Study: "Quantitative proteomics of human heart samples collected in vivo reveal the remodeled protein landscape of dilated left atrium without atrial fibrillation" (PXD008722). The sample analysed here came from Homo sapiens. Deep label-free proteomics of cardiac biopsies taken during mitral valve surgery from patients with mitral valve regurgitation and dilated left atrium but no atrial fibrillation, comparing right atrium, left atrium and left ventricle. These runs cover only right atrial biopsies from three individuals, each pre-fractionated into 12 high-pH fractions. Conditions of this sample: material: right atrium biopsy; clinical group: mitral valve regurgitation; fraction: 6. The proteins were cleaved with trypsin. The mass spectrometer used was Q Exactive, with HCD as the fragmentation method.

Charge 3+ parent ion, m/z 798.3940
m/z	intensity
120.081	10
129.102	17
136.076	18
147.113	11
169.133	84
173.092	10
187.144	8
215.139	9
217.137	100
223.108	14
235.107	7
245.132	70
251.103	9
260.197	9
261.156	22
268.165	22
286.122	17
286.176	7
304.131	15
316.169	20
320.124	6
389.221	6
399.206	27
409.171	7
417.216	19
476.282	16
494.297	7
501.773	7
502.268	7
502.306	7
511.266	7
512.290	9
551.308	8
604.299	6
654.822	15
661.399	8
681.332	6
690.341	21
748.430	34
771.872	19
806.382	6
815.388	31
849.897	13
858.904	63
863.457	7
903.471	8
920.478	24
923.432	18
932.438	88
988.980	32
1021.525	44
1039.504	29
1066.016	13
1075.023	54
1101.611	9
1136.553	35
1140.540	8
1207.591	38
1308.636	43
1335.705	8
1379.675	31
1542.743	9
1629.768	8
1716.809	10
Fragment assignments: y1 (147.113); y3 (261.156); y5 (476.282); y7 (661.399); y8 (748.430); y9 (863.457); y10 (920.478); y11 (1021.525); y11^2 (511.266); y12 (1136.553); y13 (1207.591); y13^2 (604.299); y14 (1308.636); y14^2 (654.822); y15 (1379.675); y15^2 (690.341); y16 (1542.743); y16^2 (771.872); y17 (1629.768); y17^2 (815.388); y18 (1716.809); y18^2 (858.904); y19^2 (932.438); y20^2 (988.980); y21^2 (1039.504); y22^2 (1075.023); y23^2 (1140.540); b2 (245.132); b3 (316.169); b4 (417.216); y1-18 (129.102); y15-18^2 (681.332); y17-18^2 (806.382); y18-18^2 (849.897); y19-18^2 (923.432); y22-18^2 (1066.016); b4-18 (399.206); b5-18 (512.290); a2 (217.137); a4 (389.221); int. AT (173.092); int. TL-28 (187.144); int. TL (215.139); int. SY-28 (223.108); int. FS (235.107); int. SY (251.103); int. ATL-18 (268.165); int. MAT-18 (286.122); int. ATL (286.176); int. MAT (304.131); int. SSYA (409.171); F immonium (120.081); Y immonium (136.076)
Peptide call: LMATLFSSYATADTGDSGKSKGGK
Certainty: 0.99
Alternative assignments: none
Mods: none; Precursor mass error: +0.9 ppm; Backbone bonds with an ion: 20 of 23; Protein: Myosin-6 (MYH6, P13533); Neutral mass: 2392.160 Da; Stretches of unproven order: G18-K19, S20-K21